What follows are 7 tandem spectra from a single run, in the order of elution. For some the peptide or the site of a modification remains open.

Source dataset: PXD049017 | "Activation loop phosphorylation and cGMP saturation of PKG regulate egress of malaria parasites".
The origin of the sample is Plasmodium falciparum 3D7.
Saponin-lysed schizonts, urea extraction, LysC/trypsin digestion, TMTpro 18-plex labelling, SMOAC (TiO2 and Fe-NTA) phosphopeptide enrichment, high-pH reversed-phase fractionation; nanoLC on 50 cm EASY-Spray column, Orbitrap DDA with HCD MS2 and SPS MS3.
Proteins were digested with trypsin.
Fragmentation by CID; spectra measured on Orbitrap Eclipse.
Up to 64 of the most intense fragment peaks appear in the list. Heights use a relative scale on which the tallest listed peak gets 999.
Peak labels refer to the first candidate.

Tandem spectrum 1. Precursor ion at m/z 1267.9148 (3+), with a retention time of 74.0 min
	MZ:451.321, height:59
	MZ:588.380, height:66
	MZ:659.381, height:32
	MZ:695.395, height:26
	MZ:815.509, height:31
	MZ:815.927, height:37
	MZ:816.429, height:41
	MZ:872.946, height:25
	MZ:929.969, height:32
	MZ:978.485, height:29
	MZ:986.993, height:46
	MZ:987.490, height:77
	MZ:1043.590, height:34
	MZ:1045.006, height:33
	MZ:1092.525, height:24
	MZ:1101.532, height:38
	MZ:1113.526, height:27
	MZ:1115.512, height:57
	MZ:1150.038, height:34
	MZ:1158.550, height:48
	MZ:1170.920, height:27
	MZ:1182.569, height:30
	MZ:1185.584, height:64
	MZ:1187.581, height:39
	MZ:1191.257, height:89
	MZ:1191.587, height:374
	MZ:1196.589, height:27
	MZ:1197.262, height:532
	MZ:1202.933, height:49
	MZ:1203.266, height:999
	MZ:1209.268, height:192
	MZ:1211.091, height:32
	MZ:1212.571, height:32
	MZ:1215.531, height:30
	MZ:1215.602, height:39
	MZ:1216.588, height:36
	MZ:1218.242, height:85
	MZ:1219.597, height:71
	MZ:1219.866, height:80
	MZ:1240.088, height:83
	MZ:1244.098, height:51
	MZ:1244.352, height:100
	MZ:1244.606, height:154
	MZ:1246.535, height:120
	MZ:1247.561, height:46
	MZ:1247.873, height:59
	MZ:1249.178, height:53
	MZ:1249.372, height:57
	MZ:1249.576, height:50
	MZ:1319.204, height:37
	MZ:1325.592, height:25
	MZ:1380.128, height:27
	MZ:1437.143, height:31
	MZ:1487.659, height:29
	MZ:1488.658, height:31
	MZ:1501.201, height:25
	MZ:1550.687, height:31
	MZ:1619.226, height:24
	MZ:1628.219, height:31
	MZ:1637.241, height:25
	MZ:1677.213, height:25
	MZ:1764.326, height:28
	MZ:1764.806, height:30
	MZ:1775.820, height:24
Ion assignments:
451.32  y1+
588.38  y2+
659.38  b3-H3PO4+
815.51  y4+
815.93  y11++
816.43  y11++ iso1
872.95  y12++
929.97  y13++
978.49  y14-NH3++
986.99  y14++
987.49  y14++ iso1
1043.59  y6+
1092.53  y16-NH3++
1113.53  b7-H2O+
1244.61  b8+
1487.66  b9+
1488.66  b9+ iso1
Peptide candidates:
  (tmtpro)-RES(ph)SSSLLY(ph)NNNNNNNMN(deam)NINNNIHK(tmtpro) 15%
  (tmtpro)-RES(ph)SSSLLY(ph)NNNNNNN(deam)MNNINNNIHK(tmtpro) 15%
  (tmtpro)-RES(ph)SSSLLY(ph)NNNNNN(deam)NMNNINNNIHK(tmtpro) 10%
  (tmtpro)-RES(ph)SSSLLY(ph)NNNNNNNMNN(deam)INNNIHK(tmtpro) 10%

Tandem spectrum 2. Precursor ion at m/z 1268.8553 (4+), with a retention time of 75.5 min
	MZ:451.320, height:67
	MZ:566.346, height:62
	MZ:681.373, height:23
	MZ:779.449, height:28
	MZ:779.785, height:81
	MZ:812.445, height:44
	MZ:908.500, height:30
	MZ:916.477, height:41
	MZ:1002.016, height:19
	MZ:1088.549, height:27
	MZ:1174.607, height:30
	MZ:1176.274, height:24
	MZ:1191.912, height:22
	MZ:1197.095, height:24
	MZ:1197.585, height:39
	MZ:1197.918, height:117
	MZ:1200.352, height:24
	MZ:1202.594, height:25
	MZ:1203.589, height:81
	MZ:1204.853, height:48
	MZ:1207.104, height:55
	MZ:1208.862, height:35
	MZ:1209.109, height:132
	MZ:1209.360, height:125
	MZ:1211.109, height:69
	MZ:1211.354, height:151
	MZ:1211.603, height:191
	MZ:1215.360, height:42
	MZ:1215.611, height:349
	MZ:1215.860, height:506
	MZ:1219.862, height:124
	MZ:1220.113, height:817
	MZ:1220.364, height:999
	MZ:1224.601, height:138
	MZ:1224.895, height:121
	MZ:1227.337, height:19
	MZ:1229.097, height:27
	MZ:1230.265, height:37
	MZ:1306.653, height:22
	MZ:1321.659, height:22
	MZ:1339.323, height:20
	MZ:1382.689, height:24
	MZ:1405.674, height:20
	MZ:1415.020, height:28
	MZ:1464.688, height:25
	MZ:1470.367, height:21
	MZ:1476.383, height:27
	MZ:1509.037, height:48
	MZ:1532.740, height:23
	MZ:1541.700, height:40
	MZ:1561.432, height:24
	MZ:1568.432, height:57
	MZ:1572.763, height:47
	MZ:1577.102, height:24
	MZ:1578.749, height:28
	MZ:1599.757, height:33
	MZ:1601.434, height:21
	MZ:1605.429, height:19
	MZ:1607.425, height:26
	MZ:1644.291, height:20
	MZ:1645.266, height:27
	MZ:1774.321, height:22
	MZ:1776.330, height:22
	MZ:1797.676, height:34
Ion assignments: none
Peptide candidates: unassigned

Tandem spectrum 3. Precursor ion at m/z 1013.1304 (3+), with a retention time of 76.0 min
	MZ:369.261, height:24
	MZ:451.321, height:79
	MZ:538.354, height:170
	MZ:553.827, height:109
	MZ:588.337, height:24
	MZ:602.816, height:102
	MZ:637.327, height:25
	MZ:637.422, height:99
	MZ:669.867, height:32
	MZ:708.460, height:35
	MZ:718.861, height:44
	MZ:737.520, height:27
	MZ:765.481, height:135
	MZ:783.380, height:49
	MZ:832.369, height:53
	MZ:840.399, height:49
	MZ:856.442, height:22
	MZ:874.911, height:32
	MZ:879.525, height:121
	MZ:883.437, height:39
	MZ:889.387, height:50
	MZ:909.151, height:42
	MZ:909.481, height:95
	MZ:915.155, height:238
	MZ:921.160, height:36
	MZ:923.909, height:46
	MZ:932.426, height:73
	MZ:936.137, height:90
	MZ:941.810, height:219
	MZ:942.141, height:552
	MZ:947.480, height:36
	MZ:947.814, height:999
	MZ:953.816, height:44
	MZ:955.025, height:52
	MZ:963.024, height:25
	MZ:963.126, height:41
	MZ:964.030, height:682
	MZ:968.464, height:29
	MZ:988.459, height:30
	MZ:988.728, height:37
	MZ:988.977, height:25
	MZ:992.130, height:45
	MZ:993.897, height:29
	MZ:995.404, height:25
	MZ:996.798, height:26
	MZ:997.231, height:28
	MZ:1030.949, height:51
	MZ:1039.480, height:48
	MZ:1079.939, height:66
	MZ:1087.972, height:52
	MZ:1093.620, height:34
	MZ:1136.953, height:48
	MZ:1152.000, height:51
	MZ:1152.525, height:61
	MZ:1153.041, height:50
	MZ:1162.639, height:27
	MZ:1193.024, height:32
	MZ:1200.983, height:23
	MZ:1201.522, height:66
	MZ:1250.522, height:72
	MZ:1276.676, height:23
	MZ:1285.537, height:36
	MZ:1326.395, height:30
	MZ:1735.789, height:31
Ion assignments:
369.26  b1++
451.32  y1+
538.35  y2+
553.83  b5-H3PO4++
602.82  b5++
637.33  b6-H3PO4++
637.42  y3+
708.46  y4+
718.86  b7-H3PO4++
737.52  b1+
765.48  y5+
783.38  b8-H3PO4++
832.37  b8++
840.40  b9-H3PO4++
879.53  y6+
889.39  b9++
923.91  b10-H3PO4++
1030.95  b12-H3PO4++
1079.94  b12++
1087.97  b13-H3PO4++
1093.62  y8+
1136.95  b13++
1152.00  b15-H3PO4++
1162.64  y9-H3PO4+
1200.98  b15++
1250.52  b16++
1276.68  y10-H3PO4+
1285.54  b17-NH3++
1735.79  y13-H3PO4+
Peptide candidates:
  (tmtpro)-K(tmtpro)AS(ph)NDS(ph)YENS(ph)DVNGAVSK(tmtpro) 95%
Modified residues: a TMTpro tag on the N-terminus, a TMTpro tag on K1, phosphorylation on S3, phosphorylation on S6, phosphorylation on S10 and a TMTpro tag on K18

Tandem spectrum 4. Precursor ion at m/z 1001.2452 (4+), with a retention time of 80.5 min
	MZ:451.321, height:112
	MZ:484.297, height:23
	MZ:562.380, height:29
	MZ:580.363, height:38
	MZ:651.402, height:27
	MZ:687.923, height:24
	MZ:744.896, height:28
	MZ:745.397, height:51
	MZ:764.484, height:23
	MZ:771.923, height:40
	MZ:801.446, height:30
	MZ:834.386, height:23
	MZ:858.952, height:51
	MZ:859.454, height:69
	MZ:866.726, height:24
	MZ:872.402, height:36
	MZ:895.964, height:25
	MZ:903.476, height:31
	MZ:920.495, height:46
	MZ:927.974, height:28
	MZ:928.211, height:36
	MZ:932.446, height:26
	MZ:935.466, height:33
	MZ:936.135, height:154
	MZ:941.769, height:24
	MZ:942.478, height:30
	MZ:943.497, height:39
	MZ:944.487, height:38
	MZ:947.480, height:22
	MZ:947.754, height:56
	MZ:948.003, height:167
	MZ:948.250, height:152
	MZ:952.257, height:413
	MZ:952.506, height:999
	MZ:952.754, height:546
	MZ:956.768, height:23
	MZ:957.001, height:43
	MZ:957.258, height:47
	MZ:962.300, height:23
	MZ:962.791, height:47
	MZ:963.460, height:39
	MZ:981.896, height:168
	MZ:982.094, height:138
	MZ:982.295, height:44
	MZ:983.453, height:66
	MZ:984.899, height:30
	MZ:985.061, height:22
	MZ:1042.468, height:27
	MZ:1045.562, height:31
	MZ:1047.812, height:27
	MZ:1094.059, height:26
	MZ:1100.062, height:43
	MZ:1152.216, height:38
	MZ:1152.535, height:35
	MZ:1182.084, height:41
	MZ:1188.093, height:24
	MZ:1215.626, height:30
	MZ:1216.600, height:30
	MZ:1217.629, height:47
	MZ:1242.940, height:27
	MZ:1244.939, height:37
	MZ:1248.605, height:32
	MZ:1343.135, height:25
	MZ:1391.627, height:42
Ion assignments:
451.32  y1+
687.92  y7-H3PO4++
744.90  b7++
745.40  b7++ iso1
801.45  b8++
858.95  b9++
859.45  b9++ iso1
944.49  b11-NH3++
1094.06  y14-H3PO4++
1248.61  y16-NH3++
Peptide candidates:
  (tmtpro)-NK(tmtpro)DETYEIDSTVENDS(ph)HDGS(ph)LK(tmtpro)K(tmtpro) selected as M+1 25%
  (tmtpro)-NK(tmtpro)DETYEIDS(ph)TVENDSHDGS(ph)LK(tmtpro)K(tmtpro) selected as M+1 15%
  (tmtpro)-NK(tmtpro)DETYEIDST(ph)VENDSHDGS(ph)LK(tmtpro)K(tmtpro) selected as M+1 5%
  (tmtpro)-NK(tmtpro)DETYEIDS(ph)TVENDS(ph)HDGSLK(tmtpro)K(tmtpro) selected as M+1 5%
The fragments leave the site open.

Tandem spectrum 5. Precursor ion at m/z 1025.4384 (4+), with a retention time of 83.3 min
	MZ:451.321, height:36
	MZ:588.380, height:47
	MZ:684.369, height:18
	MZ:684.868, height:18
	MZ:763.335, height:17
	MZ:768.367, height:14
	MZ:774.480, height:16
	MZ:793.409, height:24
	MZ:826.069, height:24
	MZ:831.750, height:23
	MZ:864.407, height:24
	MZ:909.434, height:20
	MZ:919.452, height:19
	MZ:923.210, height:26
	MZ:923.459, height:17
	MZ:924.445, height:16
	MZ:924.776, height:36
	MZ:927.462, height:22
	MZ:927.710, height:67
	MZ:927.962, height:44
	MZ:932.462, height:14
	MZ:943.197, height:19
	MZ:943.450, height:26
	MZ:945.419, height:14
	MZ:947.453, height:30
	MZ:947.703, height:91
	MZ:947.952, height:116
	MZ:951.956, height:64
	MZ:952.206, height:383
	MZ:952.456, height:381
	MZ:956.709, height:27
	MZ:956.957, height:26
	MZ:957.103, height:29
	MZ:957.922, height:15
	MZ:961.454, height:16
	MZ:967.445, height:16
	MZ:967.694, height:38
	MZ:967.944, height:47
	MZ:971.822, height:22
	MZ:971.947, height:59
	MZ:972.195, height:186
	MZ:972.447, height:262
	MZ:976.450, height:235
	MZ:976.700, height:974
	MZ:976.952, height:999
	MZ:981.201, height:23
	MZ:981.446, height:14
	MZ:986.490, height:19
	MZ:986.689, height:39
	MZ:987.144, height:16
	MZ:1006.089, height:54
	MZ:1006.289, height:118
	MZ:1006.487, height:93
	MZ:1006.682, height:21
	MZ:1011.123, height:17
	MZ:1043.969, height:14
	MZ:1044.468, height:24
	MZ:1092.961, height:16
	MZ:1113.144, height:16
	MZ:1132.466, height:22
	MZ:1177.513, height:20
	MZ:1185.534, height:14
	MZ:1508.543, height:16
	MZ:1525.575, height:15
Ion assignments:
451.32  y1+
588.38  y2+
684.37  y9++
684.87  y9++ iso1
763.34  b3+
774.48  y4+
826.07  y15+++
864.41  y16+++
957.10  y18+++
957.92  y13++
1043.97  b12-H3PO4++
1044.47  b12-H3PO4++ iso1
1092.96  b12++
1132.47  b7-H3PO4+
1508.54  b9+
1525.58  b10-H3PO4+
Peptide candidates:
  (tmtpro)-SY(ph)QGS(ph)QDYDDK(tmtpro)ES(ph)VNS(ph)SSQQYSVHK(tmtpro) 25%
  (tmtpro)-S(ph)YQGS(ph)QDYDDK(tmtpro)ES(ph)VNS(ph)SSQQYSVHK(tmtpro) 20%
  (tmtpro)-S(ph)YQGS(ph)QDYDDK(tmtpro)ESVNS(ph)SS(ph)QQYSVHK(tmtpro) 10%
  (tmtpro)-S(ph)YQGS(ph)QDYDDK(tmtpro)ESVNS(ph)S(ph)SQQYSVHK(tmtpro) 5%
The fragments leave the site open.

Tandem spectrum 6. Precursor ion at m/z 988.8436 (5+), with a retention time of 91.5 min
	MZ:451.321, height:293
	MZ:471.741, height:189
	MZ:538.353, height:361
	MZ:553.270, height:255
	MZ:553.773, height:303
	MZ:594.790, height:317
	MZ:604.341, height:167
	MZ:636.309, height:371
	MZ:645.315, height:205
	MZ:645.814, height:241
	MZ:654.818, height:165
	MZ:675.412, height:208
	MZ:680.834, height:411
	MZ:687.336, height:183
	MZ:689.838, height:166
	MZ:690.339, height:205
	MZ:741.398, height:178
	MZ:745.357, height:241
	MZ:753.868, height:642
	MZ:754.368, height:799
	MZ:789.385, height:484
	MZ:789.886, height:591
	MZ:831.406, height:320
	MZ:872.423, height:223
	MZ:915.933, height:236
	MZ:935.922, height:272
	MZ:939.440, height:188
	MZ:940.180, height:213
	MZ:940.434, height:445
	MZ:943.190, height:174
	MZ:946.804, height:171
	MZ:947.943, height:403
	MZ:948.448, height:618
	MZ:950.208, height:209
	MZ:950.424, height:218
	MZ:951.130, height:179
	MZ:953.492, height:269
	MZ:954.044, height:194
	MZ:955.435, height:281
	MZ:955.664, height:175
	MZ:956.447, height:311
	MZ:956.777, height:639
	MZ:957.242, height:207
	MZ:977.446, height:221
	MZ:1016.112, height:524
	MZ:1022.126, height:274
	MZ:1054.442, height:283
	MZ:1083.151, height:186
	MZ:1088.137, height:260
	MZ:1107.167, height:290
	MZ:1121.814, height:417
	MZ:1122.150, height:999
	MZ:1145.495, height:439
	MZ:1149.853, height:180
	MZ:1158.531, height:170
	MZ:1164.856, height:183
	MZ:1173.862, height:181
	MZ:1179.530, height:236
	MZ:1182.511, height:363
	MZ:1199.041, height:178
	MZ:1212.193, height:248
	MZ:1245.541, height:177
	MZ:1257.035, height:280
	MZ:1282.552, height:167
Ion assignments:
451.32  y1+
471.74  b6++
538.35  y2+
553.27  b7++
553.77  b7++ iso1
594.79  b8-H2O++
604.34  b3+
645.32  b9-H2O++
645.81  b9-H2O++ iso1
675.41  y3+
680.83  b10-H2O++
689.84  b10++
690.34  b10++ iso1
741.40  b4+
745.36  b11-NH3++
753.87  b11++
754.37  b11++ iso1
789.39  b12++
789.89  b12++ iso1
1179.53  y17-NH3++
1245.54  b20-NH3++
Peptide candidates:
  (tmtpro)-NANHSNYTTAQATTNGY(ph)EAIGENTFEHGTSFENC(cam)FHSK(tmtpro) selected as M+2 45%
  (tmtpro)-NANHSNYTTAQATTNGYEAIGENTFEHGTS(ph)FENC(cam)FHSK(tmtpro) selected as M+2 10%
  (tmtpro)-NANHSNYTTAQATT(ph)N(deam)GYEAIGENTFEHGTSFENC(cam)FHSK(tmtpro) selected as M+1 10%
  (tmtpro)-NANHSNYTTAQATTNGYEAIGENTFEHGT(ph)SFENC(cam)FHSK(tmtpro) selected as M+2 5%

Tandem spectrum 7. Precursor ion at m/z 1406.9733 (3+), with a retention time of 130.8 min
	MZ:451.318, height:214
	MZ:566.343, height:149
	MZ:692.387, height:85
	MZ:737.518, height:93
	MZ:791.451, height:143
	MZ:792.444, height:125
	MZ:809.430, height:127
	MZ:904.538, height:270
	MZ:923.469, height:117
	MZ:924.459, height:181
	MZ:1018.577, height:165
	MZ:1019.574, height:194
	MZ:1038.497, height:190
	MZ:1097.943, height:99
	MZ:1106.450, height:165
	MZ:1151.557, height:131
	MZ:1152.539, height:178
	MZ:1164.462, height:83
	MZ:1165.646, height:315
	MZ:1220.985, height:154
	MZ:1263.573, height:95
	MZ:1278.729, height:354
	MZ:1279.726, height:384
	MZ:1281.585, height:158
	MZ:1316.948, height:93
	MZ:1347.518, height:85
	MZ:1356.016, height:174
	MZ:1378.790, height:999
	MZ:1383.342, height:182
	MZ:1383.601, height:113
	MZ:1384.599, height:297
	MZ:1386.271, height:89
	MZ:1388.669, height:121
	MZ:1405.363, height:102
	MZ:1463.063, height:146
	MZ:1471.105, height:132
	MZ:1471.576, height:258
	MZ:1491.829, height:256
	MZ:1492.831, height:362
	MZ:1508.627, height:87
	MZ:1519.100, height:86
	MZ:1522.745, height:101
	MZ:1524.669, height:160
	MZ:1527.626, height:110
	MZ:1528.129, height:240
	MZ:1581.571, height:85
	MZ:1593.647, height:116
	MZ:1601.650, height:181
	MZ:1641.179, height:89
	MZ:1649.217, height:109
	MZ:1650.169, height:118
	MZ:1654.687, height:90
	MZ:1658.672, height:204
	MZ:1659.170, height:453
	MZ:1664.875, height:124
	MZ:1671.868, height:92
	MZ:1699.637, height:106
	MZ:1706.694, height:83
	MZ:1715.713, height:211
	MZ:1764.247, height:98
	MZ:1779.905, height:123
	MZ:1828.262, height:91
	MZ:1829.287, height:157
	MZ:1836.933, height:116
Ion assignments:
451.32  y1+
566.34  y2+
692.39  b4+
791.45  b5+
809.43  y4+
904.54  b6+
924.46  y5+
1018.58  b7+
1019.57  b7+ iso1
1038.50  y6+
1097.94  y16-NH3++
1106.45  y16++
1152.54  y7+
1165.65  b8+
1220.99  y19++
1263.57  y8-H2O+
1278.73  b9+
1279.73  b9+ iso1
1281.59  y8+
1356.02  y22-NH3++
1491.83  b11+
1492.83  b11+ iso1
1519.10  y25-NH3++
1524.67  y10+
1527.63  y25++
1528.13  y25++ iso1
1764.25  y29++
1828.26  y30++
Peptide candidates:
  (tmtpro)-SATQVLNFLVNGDDGGDGNEEEENEENNN(deam)NEDK(tmtpro) 50%
  (tmtpro)-SATQVLNFLVNGDDGGDGNEEEENEENN(deam)NNEDK(tmtpro) 40%
The fragments leave the site open.